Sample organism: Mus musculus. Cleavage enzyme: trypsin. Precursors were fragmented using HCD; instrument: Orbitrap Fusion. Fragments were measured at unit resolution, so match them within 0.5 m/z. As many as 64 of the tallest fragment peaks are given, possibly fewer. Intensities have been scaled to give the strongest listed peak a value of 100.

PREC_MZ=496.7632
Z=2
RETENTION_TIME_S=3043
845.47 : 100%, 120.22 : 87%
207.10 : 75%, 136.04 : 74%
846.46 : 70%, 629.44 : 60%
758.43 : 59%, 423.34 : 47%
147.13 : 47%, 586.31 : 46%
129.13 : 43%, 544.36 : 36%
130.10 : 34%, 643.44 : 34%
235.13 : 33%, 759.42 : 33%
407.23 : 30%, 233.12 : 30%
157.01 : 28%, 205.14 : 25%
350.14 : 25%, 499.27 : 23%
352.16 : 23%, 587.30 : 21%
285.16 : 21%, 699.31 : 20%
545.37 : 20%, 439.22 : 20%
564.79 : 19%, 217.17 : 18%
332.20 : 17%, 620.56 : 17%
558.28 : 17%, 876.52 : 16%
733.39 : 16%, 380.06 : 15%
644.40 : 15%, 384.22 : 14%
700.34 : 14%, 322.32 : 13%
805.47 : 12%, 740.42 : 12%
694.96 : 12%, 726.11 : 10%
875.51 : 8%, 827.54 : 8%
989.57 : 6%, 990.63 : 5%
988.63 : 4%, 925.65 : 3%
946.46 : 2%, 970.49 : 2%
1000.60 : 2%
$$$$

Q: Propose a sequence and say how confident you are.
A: FSDVHFLK
Confidence: very strong, 99%

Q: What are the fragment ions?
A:
147.13,y1
407.23,y3
544.36,y4
643.44,y5
322.32,y5^2+
758.43,y6
845.47,y7
423.34,y7^2+
235.13,b2
350.14,b3
586.31,b5
733.39,b6
129.13,y1-H2O
740.42,y6-H2O
827.54,y7-H2O
217.17,b2-H2O
332.20,b3-H2O
207.10,a2
558.28,a5
587.30,b5 isotope
644.40,y5 isotope
759.42,y6 isotope

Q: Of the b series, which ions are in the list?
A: b2, b3, b5 and b6.